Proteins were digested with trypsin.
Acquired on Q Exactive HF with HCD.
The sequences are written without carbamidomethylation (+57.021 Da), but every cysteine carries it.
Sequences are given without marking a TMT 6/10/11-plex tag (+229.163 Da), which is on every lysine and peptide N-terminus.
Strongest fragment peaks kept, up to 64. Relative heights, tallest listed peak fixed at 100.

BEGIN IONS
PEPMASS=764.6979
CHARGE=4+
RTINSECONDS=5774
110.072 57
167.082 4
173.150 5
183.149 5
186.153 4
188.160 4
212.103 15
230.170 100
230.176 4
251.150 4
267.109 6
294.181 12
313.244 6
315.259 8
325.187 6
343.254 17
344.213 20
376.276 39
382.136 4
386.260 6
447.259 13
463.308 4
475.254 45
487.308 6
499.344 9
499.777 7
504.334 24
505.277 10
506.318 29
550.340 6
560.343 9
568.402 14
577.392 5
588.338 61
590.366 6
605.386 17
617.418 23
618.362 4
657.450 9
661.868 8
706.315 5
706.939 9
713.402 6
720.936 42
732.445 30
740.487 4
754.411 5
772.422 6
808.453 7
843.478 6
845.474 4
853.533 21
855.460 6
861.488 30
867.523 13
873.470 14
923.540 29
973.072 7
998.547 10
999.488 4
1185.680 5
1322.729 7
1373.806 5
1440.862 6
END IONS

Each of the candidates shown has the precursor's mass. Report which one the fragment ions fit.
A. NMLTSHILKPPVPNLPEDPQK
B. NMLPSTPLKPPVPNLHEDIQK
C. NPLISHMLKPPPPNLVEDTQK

Candidate B, NMLPSTPLKPPVPNLHEDIQK. The counts of b and y ions that match are 5 for A, 19 for B and 5 for C.

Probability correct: 0.99
Explained peaks:
Imm-H	110.072
int PN	212.103
tag ion	230.170
int LH	251.150
int HE	267.109
int PPV	294.181
int PNL	325.187
b1	344.213
y1	376.276
int HED	382.136
a2	447.259
b2	475.254
y2-NH3	487.308
y6²⁺	499.777
y2	504.334
int PPVPN	505.277
a3	560.343
int PLK	568.402
b3	588.338
y3	617.418
int PPVPNL	618.362
y9²⁺	661.868
int PNLHED	706.315
b9²⁺	720.936
y4	732.445
b5-H2O	754.411
b5	772.422
y12²⁺	808.453
y5-H2O	843.478
a6	845.474
int PSTPLK	853.533
b6-H2O	855.460
y5	861.488
b12²⁺	867.523
b6	873.470
b14²⁺	973.072
y6	998.547
y9	1322.729
b9	1440.862